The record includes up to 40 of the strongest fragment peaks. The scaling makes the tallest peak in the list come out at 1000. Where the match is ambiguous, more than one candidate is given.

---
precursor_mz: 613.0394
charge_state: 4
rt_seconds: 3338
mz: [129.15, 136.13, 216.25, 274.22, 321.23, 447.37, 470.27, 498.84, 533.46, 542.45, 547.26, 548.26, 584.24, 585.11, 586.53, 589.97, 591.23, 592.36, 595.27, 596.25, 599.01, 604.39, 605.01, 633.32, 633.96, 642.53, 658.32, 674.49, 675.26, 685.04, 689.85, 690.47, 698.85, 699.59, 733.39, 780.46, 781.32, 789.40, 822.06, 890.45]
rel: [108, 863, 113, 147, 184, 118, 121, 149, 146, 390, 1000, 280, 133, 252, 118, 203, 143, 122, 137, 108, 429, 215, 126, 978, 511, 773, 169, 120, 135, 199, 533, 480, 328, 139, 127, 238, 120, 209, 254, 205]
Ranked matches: {"RPTNDW[+31.9898]HGSLSLYTNQPESSK": "very likely, 85%"}
Mods: dioxidation on W6
Precursor error: -0.9 ppm
Bond coverage: 12 of 20
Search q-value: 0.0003
Precursor neutral mass: 2448.128 Da
Fragment annotation: 129.15 a1 or y1-H2O, 136.13 immonium Y, 216.25 y2-H2O, 274.22 y5 2+, 321.23 y3, 470.27 b7 2+, 498.84 b8 2+, 542.45 b9 2+, 547.26 y5, 548.26 y5 13C, 584.24 b5, 589.97 b10-H2O 2+, 599.01 b10 2+, 633.32 b11-H2O 2+, 642.53 b11 2+, 658.32 y6-NH3, 675.26 y6, 689.85 b12-H2O 2+, 698.85 b12 2+, 780.46 b13 2+, 789.40 y7, 822.06 b14-H2O 2+, 890.45 y8

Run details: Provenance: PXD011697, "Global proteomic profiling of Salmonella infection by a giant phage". The study asks whether mass spectrometry can characterise the proteome of the giant Salmonella phage SPN3US during liquid infection of Salmonella Typhimurium. Cultures were infected with phage or mock-infected with buffer and sampled at several time points after infection. Whole-cell proteins were separated by SDS-PAGE and each lane was cut into slices for LC-MS/MS. Sample conditions: organism: Salmonella enterica serovar Typhimurium; material: cells; medium: M9CA medium with glucose. Digestion of the proteins employed trypsin. Which instrument? Orbitrap Fusion Lumos. The fragment scans are low resolution (about ±0.5 m/z).